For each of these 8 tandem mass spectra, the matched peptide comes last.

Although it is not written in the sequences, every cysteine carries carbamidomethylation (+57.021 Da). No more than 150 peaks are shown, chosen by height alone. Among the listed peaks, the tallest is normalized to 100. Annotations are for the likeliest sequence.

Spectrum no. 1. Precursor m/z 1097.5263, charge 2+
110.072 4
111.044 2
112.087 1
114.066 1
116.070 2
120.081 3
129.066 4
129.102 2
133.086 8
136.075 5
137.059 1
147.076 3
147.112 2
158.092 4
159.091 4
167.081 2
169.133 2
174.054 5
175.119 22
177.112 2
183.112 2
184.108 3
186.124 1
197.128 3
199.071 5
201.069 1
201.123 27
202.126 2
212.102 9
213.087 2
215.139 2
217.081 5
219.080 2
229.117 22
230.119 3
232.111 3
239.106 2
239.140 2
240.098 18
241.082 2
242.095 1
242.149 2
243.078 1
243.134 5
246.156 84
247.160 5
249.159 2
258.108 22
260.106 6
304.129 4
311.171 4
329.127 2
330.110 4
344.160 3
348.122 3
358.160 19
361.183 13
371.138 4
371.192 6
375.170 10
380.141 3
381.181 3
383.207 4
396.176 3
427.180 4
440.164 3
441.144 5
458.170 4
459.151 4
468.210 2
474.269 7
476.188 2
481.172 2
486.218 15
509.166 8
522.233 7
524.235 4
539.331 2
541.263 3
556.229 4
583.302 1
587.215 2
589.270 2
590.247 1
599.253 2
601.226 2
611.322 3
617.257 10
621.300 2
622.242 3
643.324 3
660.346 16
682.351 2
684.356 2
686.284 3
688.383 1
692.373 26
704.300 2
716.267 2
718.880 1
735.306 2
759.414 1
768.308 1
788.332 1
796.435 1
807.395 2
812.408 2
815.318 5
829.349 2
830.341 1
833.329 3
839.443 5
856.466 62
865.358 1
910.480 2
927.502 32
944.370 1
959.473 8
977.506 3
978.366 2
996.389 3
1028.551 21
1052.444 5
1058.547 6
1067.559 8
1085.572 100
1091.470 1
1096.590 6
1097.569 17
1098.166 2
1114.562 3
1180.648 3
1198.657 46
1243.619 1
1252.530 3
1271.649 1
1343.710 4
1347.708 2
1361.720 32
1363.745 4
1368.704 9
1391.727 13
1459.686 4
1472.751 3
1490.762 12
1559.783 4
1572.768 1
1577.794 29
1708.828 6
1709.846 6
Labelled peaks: 1085.572 -> y10; 246.156 -> y2; 856.466 -> y7; 1198.657 -> y11; 927.502 -> y8; 1361.720 -> y12; 1577.794 -> y14; 201.123 -> a2; 175.119 -> y1; 258.108 -> int EQ; 229.117 -> b2; 1028.551 -> y9; 358.160 -> b3; 240.098 -> int EQ-H2O; 660.346 -> y5; 486.218 -> b4; 361.183 -> y3; 1490.762 -> y13; 617.257 -> b5; 1067.559 -> y10-H2O; 474.269 -> y4; 371.192 -> int LEQ; 260.106 -> int QM; 1708.828 -> y15; 243.134 -> int LE; 839.443 -> y7-NH3; 136.075 -> Y immonium; 247.160 -> y2 M+1; 815.318 -> b7-H2O; 199.071 -> int SE-H2O; 217.081 -> int SE; 383.207 -> int PVW; 1559.783 -> y14-H2O; 330.110 -> int MSE-H2O; 159.091 -> W immonium; 1343.710 -> y12-H2O; 158.092 -> y1-NH3; 643.324 -> y5-NH3; 1472.751 -> y13-H2O; 611.322 -> int PVWLD; 348.122 -> int MSE; 996.389 -> b8; 1180.648 -> y11-H2O; 686.284 -> b6-H2O; 230.119 -> b2 M+1; 197.128 -> int PV; 344.160 -> y3-NH3; 833.329 -> b7; 232.111 -> int QM-CO; 468.210 -> b4-H2O; 599.253 -> b5-H2O; 169.133 -> int PV-CO; 682.351 -> int PVWLDA; 215.139 -> int LE-CO; 910.480 -> y8-NH3; 219.080 -> int MS; 202.126 -> a2 M+1; 1091.470 -> b9-H2O; 201.069 -> int MS-H2O; 759.414 -> y6; 112.087 -> R-NH3 immonium
Possible identities:
1. DLEQMSEYLGTAPVWLDAR (confidence 99%)
Precursor neutral mass: 2193.038 Da

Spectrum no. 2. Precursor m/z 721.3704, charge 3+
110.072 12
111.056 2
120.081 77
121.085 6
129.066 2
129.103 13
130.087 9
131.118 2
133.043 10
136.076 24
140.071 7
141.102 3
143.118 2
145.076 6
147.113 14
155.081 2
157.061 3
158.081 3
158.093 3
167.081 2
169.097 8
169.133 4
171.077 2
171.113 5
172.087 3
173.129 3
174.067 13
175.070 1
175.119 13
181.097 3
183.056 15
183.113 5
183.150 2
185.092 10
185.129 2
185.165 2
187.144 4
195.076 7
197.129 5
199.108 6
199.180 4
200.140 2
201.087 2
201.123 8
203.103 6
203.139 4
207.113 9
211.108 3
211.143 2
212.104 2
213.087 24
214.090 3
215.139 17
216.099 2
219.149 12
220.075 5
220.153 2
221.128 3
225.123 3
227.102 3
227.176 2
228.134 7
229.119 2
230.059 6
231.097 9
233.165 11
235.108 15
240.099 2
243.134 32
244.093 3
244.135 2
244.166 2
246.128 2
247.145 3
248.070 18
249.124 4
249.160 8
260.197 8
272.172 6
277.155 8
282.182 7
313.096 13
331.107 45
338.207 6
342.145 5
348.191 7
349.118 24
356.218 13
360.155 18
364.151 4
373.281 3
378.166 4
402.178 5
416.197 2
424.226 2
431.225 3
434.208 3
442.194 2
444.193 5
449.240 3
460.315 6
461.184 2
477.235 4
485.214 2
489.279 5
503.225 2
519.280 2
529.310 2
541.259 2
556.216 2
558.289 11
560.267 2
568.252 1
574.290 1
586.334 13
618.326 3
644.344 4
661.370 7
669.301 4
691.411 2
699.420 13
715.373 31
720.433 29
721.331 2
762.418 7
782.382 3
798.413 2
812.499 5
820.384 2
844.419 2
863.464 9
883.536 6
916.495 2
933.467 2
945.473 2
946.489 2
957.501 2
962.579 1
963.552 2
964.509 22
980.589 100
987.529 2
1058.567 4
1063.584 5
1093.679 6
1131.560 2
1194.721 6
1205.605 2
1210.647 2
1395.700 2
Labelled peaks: 120.081 -> F immonium; 715.373 -> y6; 136.076 -> Y immonium; 175.119 -> y1; 110.072 -> H immonium; 233.165 -> a2; 121.085 -> F immonium M+1; 489.279 -> y4; 1058.567 -> b9; 618.326 -> y5; 158.093 -> y1-NH3; 957.501 -> y8; 424.226 -> b3; 987.529 -> b8; 1205.605 -> b10; 916.495 -> b7; 844.419 -> y7
Possible identities:
1. LFYLIHEAAM[+15.9949]LEPESQVR (confidence 90%)
Precursor neutral mass: 2161.089 Da

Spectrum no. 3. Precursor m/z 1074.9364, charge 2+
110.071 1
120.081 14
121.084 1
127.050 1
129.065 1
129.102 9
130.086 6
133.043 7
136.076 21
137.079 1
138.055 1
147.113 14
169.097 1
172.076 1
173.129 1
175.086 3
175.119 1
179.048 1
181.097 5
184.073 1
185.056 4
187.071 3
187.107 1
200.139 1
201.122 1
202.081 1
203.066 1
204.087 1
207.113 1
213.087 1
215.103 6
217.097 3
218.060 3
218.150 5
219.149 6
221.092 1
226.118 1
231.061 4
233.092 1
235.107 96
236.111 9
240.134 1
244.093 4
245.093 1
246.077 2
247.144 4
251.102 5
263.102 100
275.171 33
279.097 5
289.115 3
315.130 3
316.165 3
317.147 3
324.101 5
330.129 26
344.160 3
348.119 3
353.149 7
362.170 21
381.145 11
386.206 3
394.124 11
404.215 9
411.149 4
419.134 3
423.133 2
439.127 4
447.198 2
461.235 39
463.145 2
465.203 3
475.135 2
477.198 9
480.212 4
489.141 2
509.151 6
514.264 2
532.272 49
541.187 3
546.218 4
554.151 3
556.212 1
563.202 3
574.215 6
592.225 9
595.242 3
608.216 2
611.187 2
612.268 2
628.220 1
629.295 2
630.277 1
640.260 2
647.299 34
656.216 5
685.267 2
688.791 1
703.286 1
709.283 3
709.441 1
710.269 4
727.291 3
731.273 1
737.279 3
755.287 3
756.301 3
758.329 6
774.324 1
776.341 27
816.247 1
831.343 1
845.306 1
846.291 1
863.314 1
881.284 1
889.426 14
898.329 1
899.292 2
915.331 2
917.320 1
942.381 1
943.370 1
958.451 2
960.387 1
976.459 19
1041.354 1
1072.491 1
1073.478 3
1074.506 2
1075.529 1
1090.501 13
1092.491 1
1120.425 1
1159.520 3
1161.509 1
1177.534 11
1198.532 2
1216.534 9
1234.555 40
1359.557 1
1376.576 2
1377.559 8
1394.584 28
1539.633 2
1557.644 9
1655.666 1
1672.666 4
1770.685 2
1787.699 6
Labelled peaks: 263.102 -> b2; 235.107 -> a2; 532.272 -> y6; 1234.555 -> y13; 461.235 -> y5; 647.299 -> y7; 275.171 -> y3; 1394.584 -> y14; 776.341 -> y8; 330.129 -> int VDD; 136.076 -> Y immonium; 362.170 -> b3; 976.459 -> y10; 889.426 -> y9; 147.113 -> y1; 120.081 -> F immonium; 1090.501 -> y11; 1177.534 -> y12; 394.124 -> int DDY; 236.111 -> a2 M+1; 1557.644 -> y15; 129.102 -> y1-H2O; 404.215 -> y4; 592.225 -> b5; 477.198 -> b4; 1216.534 -> y13-H2O; 1377.559 -> y14-NH3; 133.043 -> C(cam) immonium; 130.086 -> y1-NH3; 1787.699 -> y17; 574.215 -> b5-H2O; 219.149 -> int FV-CO; 215.103 -> int VD; 758.329 -> y8-H2O; 251.102 -> int DY-CO; 218.150 -> y2; 324.101 -> int YC; 279.097 -> int DY; 1672.666 -> y16; 231.061 -> int DD; 244.093 -> int DAG; 439.127 -> int DYC; 247.144 -> int FV; 737.279 -> b6-H2O; 755.287 -> b6; 386.206 -> y4-H2O; 218.060 -> int CG; 344.160 -> b3-H2O; 315.130 -> int AGEG; 727.291 -> a6; 187.071 -> int DA; 289.115 -> int SNS; 554.151 -> int DDYC; 419.134 -> int CGSN; 1159.520 -> y12-H2O; 1770.685 -> y17-NH3; 1376.576 -> y14-H2O; 958.451 -> y10-H2O; 1539.633 -> y15-H2O; 514.264 -> y6-H2O; 137.079 -> Y immonium M+1; 630.277 -> y7-NH3; 201.122 -> y2-NH3; 200.139 -> y2-H2O; 202.081 -> int SN; 187.107 -> int VD-CO; 203.066 -> int DD-CO; 1072.491 -> y11-H2O; 245.093 -> int DAG M+1; 184.073 -> int SN-H2O; 129.065 -> int AG; 688.791 -> y14-H2O++; 1041.354 -> b9-H2O; 121.084 -> F immonium M+1
Possible identities:
1. DFVDDYCGSNSLEDAGEGAK (confidence 99%)
Precursor neutral mass: 2147.858 Da

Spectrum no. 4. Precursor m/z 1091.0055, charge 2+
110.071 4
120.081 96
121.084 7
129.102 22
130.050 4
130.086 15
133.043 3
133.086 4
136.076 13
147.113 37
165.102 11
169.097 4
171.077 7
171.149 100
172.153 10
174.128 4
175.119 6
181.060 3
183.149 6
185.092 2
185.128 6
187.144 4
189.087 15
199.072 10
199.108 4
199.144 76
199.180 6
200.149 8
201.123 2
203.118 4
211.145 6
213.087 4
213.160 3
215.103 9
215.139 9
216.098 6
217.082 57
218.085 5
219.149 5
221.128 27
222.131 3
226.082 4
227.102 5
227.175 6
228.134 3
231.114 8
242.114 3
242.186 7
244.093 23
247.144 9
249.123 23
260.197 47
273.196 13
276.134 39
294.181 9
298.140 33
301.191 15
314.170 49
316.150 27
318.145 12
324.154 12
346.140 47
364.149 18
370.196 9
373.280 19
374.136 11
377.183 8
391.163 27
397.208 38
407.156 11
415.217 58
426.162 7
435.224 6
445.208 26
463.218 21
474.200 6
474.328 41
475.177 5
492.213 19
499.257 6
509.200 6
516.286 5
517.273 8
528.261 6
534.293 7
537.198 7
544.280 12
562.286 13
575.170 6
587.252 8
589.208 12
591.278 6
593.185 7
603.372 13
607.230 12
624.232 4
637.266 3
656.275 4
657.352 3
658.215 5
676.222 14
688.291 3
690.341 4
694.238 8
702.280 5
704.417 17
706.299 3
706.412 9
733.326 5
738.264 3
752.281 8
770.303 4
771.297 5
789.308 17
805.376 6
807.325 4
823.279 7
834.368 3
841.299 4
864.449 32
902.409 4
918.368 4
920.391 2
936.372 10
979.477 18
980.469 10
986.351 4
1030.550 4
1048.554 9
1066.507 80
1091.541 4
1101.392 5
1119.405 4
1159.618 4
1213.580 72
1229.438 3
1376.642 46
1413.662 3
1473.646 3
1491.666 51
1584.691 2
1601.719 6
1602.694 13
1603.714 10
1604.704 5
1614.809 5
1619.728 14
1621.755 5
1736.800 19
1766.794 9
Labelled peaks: 171.149 -> a2; 120.081 -> F immonium; 1066.507 -> y9; 199.144 -> b2; 1213.580 -> y10; 415.217 -> b4; 217.082 -> int DT; 1491.666 -> y12; 314.170 -> b3; 260.197 -> y2; 346.140 -> int DTF-H2O; 1376.642 -> y11; 474.328 -> y4; 276.134 -> int FQ; 397.208 -> b4-H2O; 147.113 -> y1; 298.140 -> int VDT-H2O; 864.449 -> y7; 391.163 -> int FQD; 316.150 -> int VDT; 221.128 -> int TF-CO; 249.123 -> int TF; 244.093 -> int QD; 129.102 -> y1-H2O; 463.218 -> int VDTF; 373.280 -> y3; 364.149 -> int DTF; 979.477 -> y8; 704.417 -> y6; 130.086 -> y1-NH3; 189.087 -> int DT-CO; 1619.728 -> y13; 603.372 -> y5; 136.076 -> Y immonium; 562.286 -> b5; 1602.694 -> y13-NH3; 544.280 -> b5-H2O; 407.156 -> int QDY; 172.153 -> a2 M+1; 199.072 -> int DT-H2O; 215.103 -> int VD; 215.139 -> int TI; 1766.794 -> y14; 377.183 -> int TFQ; 231.114 -> int TF-H2O; 200.149 -> b2 M+1; 534.293 -> a5; 121.084 -> F immonium M+1; 242.186 -> y2-H2O; 227.175 -> int II; 1601.719 -> y13-H2O; 199.180 -> int II-CO; 805.376 -> b7; 216.098 -> int QD-CO; 218.085 -> int DT M+1; 187.144 -> int TI-CO; 690.341 -> b6; 133.043 -> C(cam) immonium; 1473.646 -> y12-H2O; 222.131 -> int TF-CO M+1
Possible identities:
1. VVDTFQDYFSDCTETIIK (confidence 99%)
Precursor neutral mass: 2179.996 Da

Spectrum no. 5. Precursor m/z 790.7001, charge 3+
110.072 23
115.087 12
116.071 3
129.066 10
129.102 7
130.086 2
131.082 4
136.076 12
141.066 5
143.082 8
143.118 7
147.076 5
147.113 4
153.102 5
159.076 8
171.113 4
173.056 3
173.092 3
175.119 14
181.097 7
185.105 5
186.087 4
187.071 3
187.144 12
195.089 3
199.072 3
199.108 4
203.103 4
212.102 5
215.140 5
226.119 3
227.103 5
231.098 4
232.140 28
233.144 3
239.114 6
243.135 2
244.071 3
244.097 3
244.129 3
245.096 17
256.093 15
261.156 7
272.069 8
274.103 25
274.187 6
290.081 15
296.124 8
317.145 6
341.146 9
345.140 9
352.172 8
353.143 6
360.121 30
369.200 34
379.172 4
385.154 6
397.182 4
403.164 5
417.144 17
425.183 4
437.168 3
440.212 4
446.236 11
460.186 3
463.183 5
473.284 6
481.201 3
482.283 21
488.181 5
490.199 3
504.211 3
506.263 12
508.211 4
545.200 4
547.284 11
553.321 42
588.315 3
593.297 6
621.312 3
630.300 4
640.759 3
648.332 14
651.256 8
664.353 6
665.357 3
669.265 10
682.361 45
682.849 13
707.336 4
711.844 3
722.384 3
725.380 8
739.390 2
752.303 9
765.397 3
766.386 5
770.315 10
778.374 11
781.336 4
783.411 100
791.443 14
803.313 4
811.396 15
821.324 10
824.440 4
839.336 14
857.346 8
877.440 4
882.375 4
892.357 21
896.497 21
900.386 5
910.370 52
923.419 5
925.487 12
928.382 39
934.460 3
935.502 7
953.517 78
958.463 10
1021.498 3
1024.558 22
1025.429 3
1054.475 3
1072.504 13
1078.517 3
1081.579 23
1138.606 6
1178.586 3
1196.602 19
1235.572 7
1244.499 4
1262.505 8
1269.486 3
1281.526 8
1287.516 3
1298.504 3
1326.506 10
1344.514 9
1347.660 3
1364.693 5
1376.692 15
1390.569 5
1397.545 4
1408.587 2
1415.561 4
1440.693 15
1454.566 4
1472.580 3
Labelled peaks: 110.072 -> H immonium; 506.263 -> y4; 115.087 -> a2; 778.374 -> y7; 143.082 -> b2; 129.102 -> y1-H2O; 593.297 -> y5; 923.419 -> b10; 877.440 -> y8; 147.113 -> y1; 707.336 -> y6; 1078.517 -> y11; 934.460 -> y9; 244.129 -> y2-H2O; 1021.498 -> y10; 130.086 -> y1-NH3
Possible identities:
1. AADGSSPHSLPNASGSGVANSPFDK (confidence 90%)
Precursor neutral mass: 2369.078 Da

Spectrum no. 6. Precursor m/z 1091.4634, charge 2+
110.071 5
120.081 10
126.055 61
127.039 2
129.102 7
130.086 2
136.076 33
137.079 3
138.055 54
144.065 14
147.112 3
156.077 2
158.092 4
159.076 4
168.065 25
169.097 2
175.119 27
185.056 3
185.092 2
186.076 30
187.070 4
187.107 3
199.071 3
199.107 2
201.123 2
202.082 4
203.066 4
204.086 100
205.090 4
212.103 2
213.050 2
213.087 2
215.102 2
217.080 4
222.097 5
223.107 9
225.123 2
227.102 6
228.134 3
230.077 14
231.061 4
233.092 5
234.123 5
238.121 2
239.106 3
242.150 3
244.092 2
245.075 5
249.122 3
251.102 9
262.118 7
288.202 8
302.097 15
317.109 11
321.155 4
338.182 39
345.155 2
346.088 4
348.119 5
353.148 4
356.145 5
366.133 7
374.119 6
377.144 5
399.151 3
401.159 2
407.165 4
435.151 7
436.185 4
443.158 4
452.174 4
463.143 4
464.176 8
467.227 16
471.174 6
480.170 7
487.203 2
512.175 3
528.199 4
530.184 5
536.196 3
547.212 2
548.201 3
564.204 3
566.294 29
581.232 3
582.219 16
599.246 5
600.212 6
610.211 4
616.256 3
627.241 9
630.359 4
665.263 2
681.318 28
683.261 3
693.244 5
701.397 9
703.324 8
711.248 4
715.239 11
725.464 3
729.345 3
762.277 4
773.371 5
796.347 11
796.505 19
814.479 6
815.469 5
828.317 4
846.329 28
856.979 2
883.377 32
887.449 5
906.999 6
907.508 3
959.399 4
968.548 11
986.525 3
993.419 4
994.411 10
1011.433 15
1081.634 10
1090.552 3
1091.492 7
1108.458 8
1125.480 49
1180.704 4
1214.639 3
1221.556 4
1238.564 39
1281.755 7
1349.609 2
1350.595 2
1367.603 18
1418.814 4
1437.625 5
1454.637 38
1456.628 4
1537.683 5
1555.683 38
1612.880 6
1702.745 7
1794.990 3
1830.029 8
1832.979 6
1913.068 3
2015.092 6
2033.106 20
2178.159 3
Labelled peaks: 1125.480 -> y9; 338.182 -> y2; 1238.564 -> y10; 1555.683 -> y13; 1454.637 -> y12; 136.076 -> Y immonium; 883.377 -> y7; 566.294 -> y4; 681.318 -> y5; 175.119 -> y1; 1367.603 -> y11; 467.227 -> y3; 1011.433 -> y8; 230.077 -> int DN; 796.347 -> y6; 317.109 -> int SDN; 120.081 -> F immonium; 994.411 -> y8-NH3; 223.107 -> a2; 251.102 -> b2; 627.241 -> b5; 1108.458 -> y9-NH3; 464.176 -> int SDNF; 1702.745 -> y14; 480.170 -> b4; 366.133 -> b3; 262.118 -> int NF; 233.092 -> b2-H2O; 377.144 -> int DNF; 234.123 -> int NF-CO; 348.119 -> b3-H2O; 1537.683 -> y13-H2O; 599.246 -> a5; 203.066 -> int SD; 202.082 -> int DN-CO; 321.155 -> y2-NH3; 231.061 -> int DD; 452.174 -> a4; 610.211 -> b5-NH3; 217.080 -> int SE; 463.143 -> b4-NH3; 993.419 -> y8-H2O; 158.092 -> y1-NH3; 228.134 -> int LN; 185.056 -> int SD-H2O; 249.122 -> int FT; 187.107 -> int DV-CO; 137.079 -> Y immonium M+1; 199.071 -> int SE-H2O; 215.102 -> int DV
Possible identities:
1. YSDNFTSELNQSDDVEYR (confidence 99%)
Precursor neutral mass: 2180.912 Da

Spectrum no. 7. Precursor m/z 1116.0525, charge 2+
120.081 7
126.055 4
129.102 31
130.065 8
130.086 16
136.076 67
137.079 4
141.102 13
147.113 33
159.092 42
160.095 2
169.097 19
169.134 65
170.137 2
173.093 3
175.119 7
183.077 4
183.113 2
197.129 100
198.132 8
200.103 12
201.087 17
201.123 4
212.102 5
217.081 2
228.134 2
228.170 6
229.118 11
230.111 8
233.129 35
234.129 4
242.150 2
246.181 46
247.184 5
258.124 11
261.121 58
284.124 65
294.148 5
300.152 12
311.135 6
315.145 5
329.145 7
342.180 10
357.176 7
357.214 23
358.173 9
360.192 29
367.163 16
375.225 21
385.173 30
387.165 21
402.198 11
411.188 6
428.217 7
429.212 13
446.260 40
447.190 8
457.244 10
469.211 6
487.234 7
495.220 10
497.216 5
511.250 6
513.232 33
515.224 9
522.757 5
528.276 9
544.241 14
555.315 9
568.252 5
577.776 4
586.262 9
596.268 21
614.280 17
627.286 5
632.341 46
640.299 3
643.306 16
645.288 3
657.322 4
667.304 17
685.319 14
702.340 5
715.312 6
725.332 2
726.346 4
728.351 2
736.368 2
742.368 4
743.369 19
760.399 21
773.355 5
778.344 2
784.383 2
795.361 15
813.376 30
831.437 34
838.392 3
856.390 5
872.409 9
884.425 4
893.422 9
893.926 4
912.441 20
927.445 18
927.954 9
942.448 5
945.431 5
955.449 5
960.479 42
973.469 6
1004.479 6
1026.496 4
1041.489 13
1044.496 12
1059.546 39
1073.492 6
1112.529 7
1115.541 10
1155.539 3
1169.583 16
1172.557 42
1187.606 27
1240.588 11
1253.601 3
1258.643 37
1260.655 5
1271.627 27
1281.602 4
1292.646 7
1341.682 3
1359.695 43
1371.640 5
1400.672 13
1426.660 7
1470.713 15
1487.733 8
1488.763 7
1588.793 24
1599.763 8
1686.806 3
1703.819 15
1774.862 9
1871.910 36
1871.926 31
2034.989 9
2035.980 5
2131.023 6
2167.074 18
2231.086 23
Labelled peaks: 197.129 -> b2; 136.076 -> Y immonium; 284.124 -> int PAD; 169.134 -> a2; 261.121 -> int PY; 246.181 -> y2; 632.341 -> y5; 1359.695 -> y12; 159.092 -> W immonium; 960.479 -> y8; 1172.557 -> b11; 446.260 -> y4; 1059.546 -> y9; 1258.643 -> y11; 1871.910 -> y17; 233.129 -> int PY-CO; 831.437 -> y7; 147.113 -> y1; 513.232 -> int PADTQ; 129.102 -> y1-H2O; 385.173 -> int PADT; 360.192 -> b3; 1187.606 -> y10; 1271.627 -> b12; 1588.793 -> y14; 357.214 -> y3-H2O; 2231.086 -> prec; 760.399 -> y6; 375.225 -> y3; 387.165 -> int WAE; 743.369 -> y6-NH3; 169.097 -> int PA; 614.280 -> int PADTQT; 201.087 -> int EA; 1169.583 -> y10-H2O; 643.306 -> b6; 130.086 -> y1-NH3; 1703.819 -> y15; 1470.713 -> y13-NH3; 544.241 -> int PYPAD; 1400.672 -> b13; 429.212 -> int PYPA; 141.102 -> int PA-CO; 1044.496 -> b10; 200.103 -> int AQ; 229.118 -> int VE; 402.198 -> int TQTA; 258.124 -> int WA; 457.244 -> b4; 342.180 -> b3-H2O; 2034.989 -> y18; 528.276 -> b5; 872.409 -> b8; 515.224 -> int EAQW; 358.173 -> int PYP; 1774.862 -> y16; 447.190 -> int YPAD; 198.132 -> b2 M+1; 1599.763 -> b15; 329.145 -> int EAQ; 428.217 -> int AQVE; 357.176 -> int QVE; 311.135 -> int EAQ-H2O; 228.170 -> y2-H2O; 973.469 -> b9; 247.184 -> y2 M+1; 2035.980 -> y18 M+1; 315.145 -> int QW; 955.449 -> b9-H2O; 1026.496 -> b10-H2O; 201.123 -> int VE-CO; 137.079 -> Y immonium M+1; 726.346 -> b7-H2O; 183.077 -> int EA-H2O; 1686.806 -> y15-NH3; 645.288 -> int PYPADT; 1341.682 -> y12-H2O; 1155.539 -> b11-NH3; 173.093 -> int TA; 170.137 -> a2 M+1; 228.134 -> int QV; 160.095 -> W immonium M+1; 217.081 -> int DT
Possible identities:
1. VPYPADTQTAQVEAQWAEVK (confidence 99%)
Organism: Spodoptera frugiperda; Precursor neutral mass: 2230.090 Da

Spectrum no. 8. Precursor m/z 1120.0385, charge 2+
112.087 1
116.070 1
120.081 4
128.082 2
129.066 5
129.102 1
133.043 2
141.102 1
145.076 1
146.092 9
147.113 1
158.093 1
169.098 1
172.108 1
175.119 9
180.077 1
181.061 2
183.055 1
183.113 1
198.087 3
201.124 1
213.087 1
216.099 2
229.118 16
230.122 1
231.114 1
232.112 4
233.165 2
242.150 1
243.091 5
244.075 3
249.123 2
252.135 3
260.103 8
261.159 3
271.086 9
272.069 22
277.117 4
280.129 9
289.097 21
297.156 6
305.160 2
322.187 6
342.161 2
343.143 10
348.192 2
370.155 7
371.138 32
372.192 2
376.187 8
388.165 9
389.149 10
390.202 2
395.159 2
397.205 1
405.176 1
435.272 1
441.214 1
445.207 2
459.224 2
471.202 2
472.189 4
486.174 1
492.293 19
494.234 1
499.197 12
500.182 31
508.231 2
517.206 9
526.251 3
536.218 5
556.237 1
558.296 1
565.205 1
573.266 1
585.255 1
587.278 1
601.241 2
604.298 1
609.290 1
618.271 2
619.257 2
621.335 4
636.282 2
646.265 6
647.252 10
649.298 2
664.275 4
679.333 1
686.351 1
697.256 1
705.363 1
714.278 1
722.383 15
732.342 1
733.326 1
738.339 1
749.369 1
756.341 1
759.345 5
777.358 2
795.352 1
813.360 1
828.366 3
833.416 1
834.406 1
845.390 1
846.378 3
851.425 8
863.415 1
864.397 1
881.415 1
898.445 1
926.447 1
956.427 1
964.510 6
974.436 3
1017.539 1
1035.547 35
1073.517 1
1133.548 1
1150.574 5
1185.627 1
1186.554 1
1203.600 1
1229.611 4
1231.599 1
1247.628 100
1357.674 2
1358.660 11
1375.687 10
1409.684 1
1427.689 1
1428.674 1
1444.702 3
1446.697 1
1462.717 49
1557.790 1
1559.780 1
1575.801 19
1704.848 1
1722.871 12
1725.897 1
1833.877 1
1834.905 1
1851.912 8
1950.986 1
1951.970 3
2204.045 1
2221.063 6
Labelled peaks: 1247.628 -> y11; 1462.717 -> y13; 1035.547 -> y9; 371.138 -> b3-NH3; 500.182 -> b4-NH3; 272.069 -> b2-NH3; 289.097 -> b2; 492.293 -> y4; 1575.801 -> y14; 229.118 -> int VE; 722.383 -> y6; 1722.871 -> y15; 499.197 -> b4-H2O; 1358.660 -> y12-NH3; 389.149 -> int CVE; 647.252 -> b5-NH3; 1375.687 -> y12; 271.086 -> b2-H2O; 388.165 -> b3; 517.206 -> b4; 175.119 -> y1; 1851.912 -> y16; 376.187 -> int VEF; 851.425 -> y7; 370.155 -> b3-H2O; 964.510 -> y8; 646.265 -> b5-H2O; 322.187 -> y2; 759.345 -> b6-H2O; 536.218 -> int CVEF; 1150.574 -> y10; 120.081 -> F immonium; 277.117 -> int EF; 664.275 -> b5; 621.335 -> y5; 1229.611 -> y11-H2O; 261.159 -> int FL; 846.378 -> b7-H2O; 974.436 -> b8-H2O; 198.087 -> int SQ-H2O; 1444.702 -> y13-H2O; 526.251 -> int PDALE; 636.282 -> a5; 233.165 -> int FL-CO; 777.358 -> b6; 372.192 -> int EFL-H2O; 305.160 -> y2-NH3; 133.043 -> C(cam) immonium; 348.192 -> int FLS; 1357.674 -> y12-H2O; 249.123 -> int EF-CO; 390.202 -> int EFL; 216.099 -> int SQ; 1133.548 -> y10-NH3; 397.205 -> int PDAL; 1950.986 -> y17; 230.122 -> int VE M+1; 1557.790 -> y14-H2O; 864.397 -> b7; 201.124 -> int LS; 435.272 -> y3; 213.087 -> int PD; 749.369 -> a6; 1704.848 -> y15-H2O; 158.093 -> y1-NH3; 1017.539 -> y9-H2O; 833.416 -> y7-H2O; 183.113 -> int LS-H2O; 112.087 -> R-NH3 immonium; 705.363 -> y6-NH3; 834.406 -> y7-NH3
Possible identities:
1. QCVEFLSQPDALETEGIFR (confidence 99%)
Precursor neutral mass: 2238.062 Da

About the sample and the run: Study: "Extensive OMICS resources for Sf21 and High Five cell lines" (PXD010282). The study's record names Spodoptera frugiperda and Trichoplusia ni. Proteolysis: trypsin. Fragment m/z values are singly charged equivalents where a charge could be assigned, and as recorded otherwise.